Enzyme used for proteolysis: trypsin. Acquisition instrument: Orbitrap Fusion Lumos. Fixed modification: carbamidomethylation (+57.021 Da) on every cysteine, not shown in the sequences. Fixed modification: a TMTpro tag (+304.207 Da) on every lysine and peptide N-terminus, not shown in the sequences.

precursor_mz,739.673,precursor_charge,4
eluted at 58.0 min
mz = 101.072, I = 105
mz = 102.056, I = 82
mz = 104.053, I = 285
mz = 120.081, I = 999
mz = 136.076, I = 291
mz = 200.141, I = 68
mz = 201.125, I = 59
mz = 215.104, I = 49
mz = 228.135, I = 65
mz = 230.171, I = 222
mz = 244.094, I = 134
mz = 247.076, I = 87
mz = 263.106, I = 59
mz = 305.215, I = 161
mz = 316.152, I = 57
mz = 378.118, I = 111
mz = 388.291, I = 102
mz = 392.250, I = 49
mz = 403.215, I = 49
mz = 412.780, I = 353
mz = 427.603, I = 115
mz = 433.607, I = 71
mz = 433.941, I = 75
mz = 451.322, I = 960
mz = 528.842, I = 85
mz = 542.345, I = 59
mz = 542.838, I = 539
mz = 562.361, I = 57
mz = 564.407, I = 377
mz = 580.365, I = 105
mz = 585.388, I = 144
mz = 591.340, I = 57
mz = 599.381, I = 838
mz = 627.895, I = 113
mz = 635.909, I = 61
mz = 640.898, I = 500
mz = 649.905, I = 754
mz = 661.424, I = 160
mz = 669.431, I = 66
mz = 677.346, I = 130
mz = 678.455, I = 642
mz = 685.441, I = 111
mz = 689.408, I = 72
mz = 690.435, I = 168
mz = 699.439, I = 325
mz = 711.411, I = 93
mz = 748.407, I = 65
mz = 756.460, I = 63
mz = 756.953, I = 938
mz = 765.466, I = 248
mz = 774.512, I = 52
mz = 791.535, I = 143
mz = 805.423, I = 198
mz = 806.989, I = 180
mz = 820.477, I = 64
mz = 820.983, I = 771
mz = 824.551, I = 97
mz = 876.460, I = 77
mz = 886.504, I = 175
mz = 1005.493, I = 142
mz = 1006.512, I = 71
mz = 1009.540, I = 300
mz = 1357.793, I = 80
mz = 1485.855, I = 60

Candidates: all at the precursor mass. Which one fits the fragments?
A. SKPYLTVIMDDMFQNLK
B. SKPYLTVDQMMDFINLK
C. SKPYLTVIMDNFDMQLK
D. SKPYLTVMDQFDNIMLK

Option: B; peptide: SKPYLTVDQMMDFINLK. How many b and y ions does each candidate match? 10 for A, 15 for B, 9 for C and 10 for D.

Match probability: 0.99
Explained peaks:
| m/z | ion |
|---|---|
| 101.072 | imm Q |
| 104.053 | imm M |
| 120.081 | imm F |
| 136.076 | imm Y |
| 200.141 | IN-CO internal |
| 201.125 | TV internal |
| 215.104 | VD internal |
| 228.135 | IN internal |
| 244.094 | DQ internal |
| 247.076 | MD internal |
| 263.106 | DF internal |
| 305.215 | whole tag |
| 316.152 | TVD internal |
| 378.118 | MMD internal |
| 392.250 | b1+ |
| 412.780 | b2++ |
| 451.322 | y1+ |
| 542.838 | b4++ |
| 564.407 | y2+ |
| 599.381 | b5++ |
| 640.898 | b6-H2O++ |
| 649.905 | b6++ |
| 661.424 | y3-NH3+ |
| 678.455 | y3+ |
| 690.435 | b7-H2O++ |
| 699.439 | b7++ |
| 756.953 | b8++ |
| 774.512 | y4-NH3+ |
| 791.535 | y4+ |
| 820.983 | b9++ |
| 824.551 | b2+ |
| 886.504 | b10++ |
| 1009.540 | b12++ |